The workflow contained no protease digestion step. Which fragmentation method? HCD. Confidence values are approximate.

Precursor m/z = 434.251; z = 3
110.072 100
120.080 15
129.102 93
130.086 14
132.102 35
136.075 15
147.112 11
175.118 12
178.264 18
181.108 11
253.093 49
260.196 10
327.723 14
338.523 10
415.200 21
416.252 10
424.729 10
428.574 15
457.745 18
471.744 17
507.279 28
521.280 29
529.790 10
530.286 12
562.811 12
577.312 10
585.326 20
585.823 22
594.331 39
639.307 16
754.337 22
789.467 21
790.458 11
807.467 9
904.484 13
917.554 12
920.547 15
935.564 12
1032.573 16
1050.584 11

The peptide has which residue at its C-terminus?
Leucine or isoleucine, i.e. L/I.

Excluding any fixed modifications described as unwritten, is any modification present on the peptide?
No reportable modification.

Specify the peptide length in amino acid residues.
10 residues.

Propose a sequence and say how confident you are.
#1 HDKYERLVKL (prob. 0.99)

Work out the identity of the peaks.
- Imm-H, 110.072
- b2, 253.093
- y1, 132.102
- b8^2, 521.280
- b9^2+i, 585.823
- b6^2, 415.200
- b9^2, 585.326
- b7^2, 471.744
- y7, 920.547
- Imm-Y, 136.075
- p-NH3^3, 428.574
- y2, 260.196
- int(KYER), 577.312